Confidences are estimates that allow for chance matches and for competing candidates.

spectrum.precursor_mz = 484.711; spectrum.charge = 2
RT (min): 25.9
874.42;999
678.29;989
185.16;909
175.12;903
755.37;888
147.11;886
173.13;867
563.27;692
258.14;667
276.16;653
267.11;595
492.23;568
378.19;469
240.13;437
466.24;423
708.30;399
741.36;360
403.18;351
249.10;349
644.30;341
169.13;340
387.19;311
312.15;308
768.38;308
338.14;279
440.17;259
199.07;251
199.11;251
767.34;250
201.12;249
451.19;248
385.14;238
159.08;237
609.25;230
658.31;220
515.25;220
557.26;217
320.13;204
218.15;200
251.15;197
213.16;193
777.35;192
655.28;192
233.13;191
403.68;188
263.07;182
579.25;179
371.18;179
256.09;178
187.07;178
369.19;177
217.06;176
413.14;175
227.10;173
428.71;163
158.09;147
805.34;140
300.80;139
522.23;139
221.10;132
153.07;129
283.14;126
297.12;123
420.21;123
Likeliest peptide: YPEQEM(ox)R - very likely
Formula: C40H61N11O15S
Matched intensity: 15%
Protein match: Iodotyrosine deiodinase 1 (Iyd, Q5BK17)
Protein's organism: Rattus norvegicus
Observed mass: 967.407 Da
Residues whose order the peaks leave open: E5-M6
Fragment annotation:
874.42;999 (?)
678.29;989 (?)
185.16;909 (?)
175.12;903 (y1)
755.37;888 (?)
147.11;886 (?)
173.13;867 (?)
563.27;692 (?)
258.14;667 (?)
276.16;653 (?)
267.11;595 (?)
492.23;568 (?)
378.19;469 (?)
240.13;437 (?)
466.24;423 (?)
708.30;399 (y5)
741.36;360 (?)
403.18;351 (y6++)
249.10;349 (?)
644.30;341 (y5-CH4SO)
169.13;340 (?)
387.19;311 (?)
312.15;308 (?)
768.38;308 (?)
338.14;279 (?)
440.17;259 (?)
199.07;251 (?)
199.11;251 (?)
767.34;250 (?)
201.12;249 (?)
451.19;248 (y3)
385.14;238 (?)
159.08;237 (?)
609.25;230 (?)
658.31;220 (?)
515.25;220 (y4-CH4SO)
557.26;217 (?)
320.13;204 (?)
218.15;200 (?)
251.15;197 (?)
213.16;193 (?)
777.35;192 (?)
655.28;192 (?)
233.13;191 (a2)
403.68;188 (?)
263.07;182 (?)
579.25;179 (y4)
371.18;179 (y6-CH4SO++)
256.09;178 (?)
187.07;178 (?)
369.19;177 (?)
217.06;176 (?)
413.14;175 (?)
227.10;173 (?)
428.71;163 (?)
158.09;147 (y1-NH3)
805.34;140 (y6)
300.80;139 (?)
522.23;139 (?)
221.10;132 (?)
153.07;129 (?)
283.14;126 (?)
297.12;123 (?)
420.21;123 (?)
Likely co-fragmented peptide: VLPTHDASK, charge 2, m/z 484.26; its peaks: 147.11 (y1), 213.16 (b2), 420.21 (y4), 557.26 (y5), 658.31 (y6), 755.37 (y7)

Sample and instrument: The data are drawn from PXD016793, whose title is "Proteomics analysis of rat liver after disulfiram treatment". The analysed material came from Rattus norvegicus. The sample: strain: Sprague-Dawley; material: liver; treatment: none (standard diet alone); dose: 0 mg/kg body weight; medium: standard diet; time: 12 weeks. Cleaved with trypsin. Precursors were fragmented using HCD; instrument: Q Exactive.